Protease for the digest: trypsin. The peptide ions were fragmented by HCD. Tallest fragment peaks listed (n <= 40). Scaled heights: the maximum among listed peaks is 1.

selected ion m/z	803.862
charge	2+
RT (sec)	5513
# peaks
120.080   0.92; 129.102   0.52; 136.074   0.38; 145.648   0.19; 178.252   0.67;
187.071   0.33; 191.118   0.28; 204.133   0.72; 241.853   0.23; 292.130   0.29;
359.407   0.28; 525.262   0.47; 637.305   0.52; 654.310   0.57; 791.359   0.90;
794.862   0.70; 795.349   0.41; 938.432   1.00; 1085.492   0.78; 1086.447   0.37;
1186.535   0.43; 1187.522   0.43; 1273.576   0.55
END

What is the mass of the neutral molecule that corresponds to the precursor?
Evaluating 2 × (m/z − 1.00728) gives 1605.709 Da.

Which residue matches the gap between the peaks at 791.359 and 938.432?
The distance between the peaks is 147.073, which fits the residue mass of phenylalanine (F), 147.068.

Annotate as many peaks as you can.
mz,ion
204.133,y2
525.262,y5
654.310,y6
791.359,y7
938.432,y8
1085.492,y9
1186.535,y10
1273.576,y11
637.305,y11^2+
187.071,b2
129.102,y1-18
794.862,p-18^2+
795.349,p-17^2+
292.130,internal GFS
120.080,immonium F
136.074,immonium Y

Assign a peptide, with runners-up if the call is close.
EGFSTFFHETGYGK
Certainty: 99%

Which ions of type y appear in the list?
y2, y5, y6, y7, y8, y9, y10 and y11.

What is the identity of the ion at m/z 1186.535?
For m/z 1186.535, the assignment is y10: the last 10 residues (TFFHETGYGK), charge 1+.